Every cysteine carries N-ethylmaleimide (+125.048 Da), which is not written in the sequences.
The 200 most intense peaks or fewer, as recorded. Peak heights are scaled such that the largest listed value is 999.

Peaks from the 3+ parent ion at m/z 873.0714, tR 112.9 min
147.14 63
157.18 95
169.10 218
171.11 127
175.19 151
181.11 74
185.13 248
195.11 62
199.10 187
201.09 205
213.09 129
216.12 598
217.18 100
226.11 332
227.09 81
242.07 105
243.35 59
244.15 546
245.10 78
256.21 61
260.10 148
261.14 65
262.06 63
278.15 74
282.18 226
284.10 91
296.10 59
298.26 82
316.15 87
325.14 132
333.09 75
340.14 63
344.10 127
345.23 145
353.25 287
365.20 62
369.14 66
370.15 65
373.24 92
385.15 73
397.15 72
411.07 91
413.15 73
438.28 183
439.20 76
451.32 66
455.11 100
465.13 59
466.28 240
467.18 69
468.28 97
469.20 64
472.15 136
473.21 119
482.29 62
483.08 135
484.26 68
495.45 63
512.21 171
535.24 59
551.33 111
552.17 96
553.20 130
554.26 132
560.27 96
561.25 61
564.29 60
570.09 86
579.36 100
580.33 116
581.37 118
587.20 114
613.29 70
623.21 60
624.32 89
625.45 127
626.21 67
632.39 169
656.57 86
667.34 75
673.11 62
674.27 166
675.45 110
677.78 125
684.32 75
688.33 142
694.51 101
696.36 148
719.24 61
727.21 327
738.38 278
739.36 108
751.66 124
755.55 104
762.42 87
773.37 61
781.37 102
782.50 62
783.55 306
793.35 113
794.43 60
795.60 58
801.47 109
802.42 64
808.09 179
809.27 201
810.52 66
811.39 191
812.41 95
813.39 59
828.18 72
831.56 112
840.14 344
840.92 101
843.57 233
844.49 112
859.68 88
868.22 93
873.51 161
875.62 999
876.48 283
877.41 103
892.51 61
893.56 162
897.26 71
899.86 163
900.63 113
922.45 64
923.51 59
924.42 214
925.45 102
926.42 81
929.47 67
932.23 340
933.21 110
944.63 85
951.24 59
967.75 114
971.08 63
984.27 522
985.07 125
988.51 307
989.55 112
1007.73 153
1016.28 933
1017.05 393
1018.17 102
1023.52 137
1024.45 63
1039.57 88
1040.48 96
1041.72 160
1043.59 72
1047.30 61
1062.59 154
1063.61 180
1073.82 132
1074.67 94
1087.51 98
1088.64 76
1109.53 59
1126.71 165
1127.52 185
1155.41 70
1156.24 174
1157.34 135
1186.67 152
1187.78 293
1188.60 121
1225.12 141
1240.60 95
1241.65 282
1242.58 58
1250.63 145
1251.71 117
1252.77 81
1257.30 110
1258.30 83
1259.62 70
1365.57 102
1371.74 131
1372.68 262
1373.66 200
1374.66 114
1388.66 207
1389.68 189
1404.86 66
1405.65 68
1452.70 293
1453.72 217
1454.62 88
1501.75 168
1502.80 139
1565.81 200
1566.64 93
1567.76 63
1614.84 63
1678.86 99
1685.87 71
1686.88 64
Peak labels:
175.19	y1
624.32	y5
738.38	y6
988.51	y8
1087.51	y9
1250.63	y10
1452.70	y12
727.21	y12 2+
1565.81	y13
783.55	y13 2+
1678.86	y14
840.14	y14 2+
875.62	y15 2+
932.23	y16 2+
967.75	y17 2+
1016.28	y18 2+
1073.82	y19 2+
1187.78	y20 2+
244.15	b2
472.15	b3
587.20	b4
684.32	b5
157.18	y1-H2O
226.11	b2-H2O
667.34	b5-NH3
922.45	b8-NH3
216.12	a2
739.36	y6 iso1
989.55	y8 iso1
1088.64	y9 iso1
1251.71	y10 iso1
1453.72	y12 iso1
1566.64	y13 iso1
Best candidate: NECDPALALLSDYVLHNSNTM[+15.9949]R
Probability: 0.99
Molecular formula: C110H173N31O39S2
Calculated monoisotopic mass: 2616.1948 Da
Bonds covered: 15 of 21
Precursor neutral mass: 2616.192 Da
Order not shown by the fragments: N1-E2, S11-D12, L15-H16, S18-M21

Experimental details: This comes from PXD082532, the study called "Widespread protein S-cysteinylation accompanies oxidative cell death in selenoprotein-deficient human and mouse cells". The study's record names Homo sapiens and Mus musculus. The sample: extract: in-gel tryptic digest. Digestion protease: trypsin. Run on Orbitrap Fusion Lumos, fragmented with HCD. Low-resolution MS/MS; allow 0.5 m/z on fragment masses.